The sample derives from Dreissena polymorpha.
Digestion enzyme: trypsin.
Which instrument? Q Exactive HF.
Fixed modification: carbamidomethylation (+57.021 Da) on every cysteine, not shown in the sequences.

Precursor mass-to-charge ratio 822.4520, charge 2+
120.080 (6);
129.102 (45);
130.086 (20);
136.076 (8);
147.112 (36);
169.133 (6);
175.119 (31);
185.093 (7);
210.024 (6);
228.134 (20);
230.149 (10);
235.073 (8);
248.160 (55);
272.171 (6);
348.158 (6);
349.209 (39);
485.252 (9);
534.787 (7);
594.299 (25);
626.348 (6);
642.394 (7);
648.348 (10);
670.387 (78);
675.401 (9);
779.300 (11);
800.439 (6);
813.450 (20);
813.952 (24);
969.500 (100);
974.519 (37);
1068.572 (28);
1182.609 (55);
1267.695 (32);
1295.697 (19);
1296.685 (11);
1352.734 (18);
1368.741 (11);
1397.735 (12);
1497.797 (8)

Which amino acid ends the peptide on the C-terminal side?
Lysine (K).

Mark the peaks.
147.112 = y1; 248.160 = y2; 349.209 = y3; 675.401 = y6; 974.519 = y9; 670.387 = b6; 969.500 = b9; 485.252 = b9²⁺; 1068.572 = b10; 534.787 = b10²⁺; 1182.609 = b11; 1295.697 = b12; 648.348 = b12²⁺; 1497.797 = b14; 129.102 = y1-H2O; 130.086 = y1-NH3; 230.149 = y2-H2O; 642.394 = a6; 1267.695 = a12; 813.450 = p-H2O²⁺; 185.093 = internal PS; 228.134 = internal NL; 813.952 = p-H2O²⁺ iso1

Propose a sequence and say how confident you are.
ALRDTLPSDVNLTTK (confident, 99%)

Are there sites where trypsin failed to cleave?
Cleavage was missed after R3, for a total of 1.